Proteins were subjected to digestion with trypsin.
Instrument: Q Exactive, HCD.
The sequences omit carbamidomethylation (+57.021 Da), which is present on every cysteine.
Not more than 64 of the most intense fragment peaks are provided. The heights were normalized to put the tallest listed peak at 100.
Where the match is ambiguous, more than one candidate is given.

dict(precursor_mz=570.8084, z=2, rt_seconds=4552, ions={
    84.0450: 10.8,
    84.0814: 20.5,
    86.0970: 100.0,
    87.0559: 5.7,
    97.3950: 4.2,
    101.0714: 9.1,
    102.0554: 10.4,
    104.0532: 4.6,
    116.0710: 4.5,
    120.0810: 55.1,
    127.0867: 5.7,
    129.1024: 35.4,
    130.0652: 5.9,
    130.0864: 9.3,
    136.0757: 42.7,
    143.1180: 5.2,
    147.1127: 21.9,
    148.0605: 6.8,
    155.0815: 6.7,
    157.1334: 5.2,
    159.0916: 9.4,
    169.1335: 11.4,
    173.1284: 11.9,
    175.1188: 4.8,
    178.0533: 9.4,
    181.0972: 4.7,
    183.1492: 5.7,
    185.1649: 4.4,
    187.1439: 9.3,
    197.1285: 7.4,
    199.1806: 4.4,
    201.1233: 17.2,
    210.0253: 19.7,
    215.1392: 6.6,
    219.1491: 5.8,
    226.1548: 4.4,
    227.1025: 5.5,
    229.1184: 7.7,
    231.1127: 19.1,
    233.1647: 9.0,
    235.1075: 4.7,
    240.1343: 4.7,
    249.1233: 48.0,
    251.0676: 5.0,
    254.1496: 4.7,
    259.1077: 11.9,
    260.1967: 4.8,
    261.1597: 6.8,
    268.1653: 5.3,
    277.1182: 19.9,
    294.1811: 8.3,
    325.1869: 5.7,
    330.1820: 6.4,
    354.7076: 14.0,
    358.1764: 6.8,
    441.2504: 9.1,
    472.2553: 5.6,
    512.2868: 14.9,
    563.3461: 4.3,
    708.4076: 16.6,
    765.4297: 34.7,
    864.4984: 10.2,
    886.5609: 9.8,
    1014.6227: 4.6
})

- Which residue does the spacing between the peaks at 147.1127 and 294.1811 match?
  With a residue mass of 147.0684, phenylalanine (F) matches the gap of 147.0684.

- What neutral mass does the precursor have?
  In daltons, 1139.602, from (m/z − 1.00728) × 2.

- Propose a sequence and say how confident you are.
    EFVGPVAFFK (99%)

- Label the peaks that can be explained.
  147.1127 [y1] | 294.1811 [y2] | 441.2504 [y3] | 512.2868 [y4] | 708.4076 [y6] | 354.7076 [y6²⁺] | 765.4297 [y7] | 864.4984 [y8] | 277.1182 [b2] | 129.1024 [y1-H2O] | 130.0864 [y1-NH3] | 259.1077 [b2-H2O] | 358.1764 [b3-H2O] | 102.0554 [a1] | 249.1233 [a2] | 254.1496 [internal VGP] | 268.1653 [internal PVA] | 325.1869 [internal GPVA] | 84.0450 [imm E-H2O] | 84.0814 [imm K-NH3] | 120.0810 [imm F]

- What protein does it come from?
  Acyl-CoA synthetase short-chain family member 3, mitochondrial (PLOB_00035979, A0ABN8P410), residues 634 to 643.

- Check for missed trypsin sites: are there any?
  Missed sites: 0.

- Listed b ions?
  b2.